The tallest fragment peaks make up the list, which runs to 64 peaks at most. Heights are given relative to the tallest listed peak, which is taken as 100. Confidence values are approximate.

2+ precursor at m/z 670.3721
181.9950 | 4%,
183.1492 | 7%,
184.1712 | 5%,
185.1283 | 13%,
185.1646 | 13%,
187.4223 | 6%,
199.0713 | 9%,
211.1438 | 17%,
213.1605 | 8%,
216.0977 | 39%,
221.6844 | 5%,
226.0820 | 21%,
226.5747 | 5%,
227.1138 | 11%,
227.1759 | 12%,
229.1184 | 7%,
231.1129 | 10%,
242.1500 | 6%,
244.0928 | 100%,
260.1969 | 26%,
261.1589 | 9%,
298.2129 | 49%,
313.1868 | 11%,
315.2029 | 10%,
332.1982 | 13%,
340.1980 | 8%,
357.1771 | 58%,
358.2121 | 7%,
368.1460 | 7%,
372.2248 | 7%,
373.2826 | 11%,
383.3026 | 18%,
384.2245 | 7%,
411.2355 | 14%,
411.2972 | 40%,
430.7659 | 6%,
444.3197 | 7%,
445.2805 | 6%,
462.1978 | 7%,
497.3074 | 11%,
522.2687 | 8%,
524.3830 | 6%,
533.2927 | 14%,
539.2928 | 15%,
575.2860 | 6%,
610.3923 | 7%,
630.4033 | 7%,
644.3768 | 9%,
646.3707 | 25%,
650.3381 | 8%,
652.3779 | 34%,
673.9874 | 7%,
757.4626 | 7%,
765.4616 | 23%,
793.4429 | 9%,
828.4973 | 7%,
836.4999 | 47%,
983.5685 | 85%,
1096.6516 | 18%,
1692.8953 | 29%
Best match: NEIFAIIQALAH
Estimated confidence: 99%
Chemical formula: C62H98N16O17
Precursor mass error: +0.0 ppm
Explained intensity: 61%
Bond coverage: 9 of 11
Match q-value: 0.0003
From protein: ARF guanine-nucleotide exchange factor 2 (GEA2, P39993)
Residues: 1285-1296
Species: Saccharomyces cerevisiae
Termini: one end was not made by the enzyme
Order not fixed by the main ion series: N1-E2, A11-H12
Ions assigned: y2 +AH = 227.1138; y3 +L = 340.1980; y4 +A = 411.2355; y5 +Q = 539.2928; y6 +I = 652.3779; y7 +I = 765.4616; y8 +A = 836.4999; y9 +F = 983.5685; y10 +I = 1096.6516; b2 +NE = 244.0928; b3 +I = 357.1771; b5 +FA = 575.2860; y5-NH3 = 522.2687; b2-H2O = 226.0820; a2 = 216.0977; internal AI = 185.1283; internal II = 227.1759; internal IQ = 242.1500; internal IF = 261.1589; internal AII = 298.2129; internal IQA = 313.1868; internal IFA = 332.1982; internal QALA = 384.2245; internal IFAI = 445.2805

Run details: Sample from Saccharomyces cerevisiae. The sample: material: affinity pull-down eluate. Proteolysis: trypsin. Tandem mass spectra were obtained on Orbitrap Fusion Lumos. Multiply charged fragments may be listed at their singly charged m/z, since the data were charge-deconvoluted.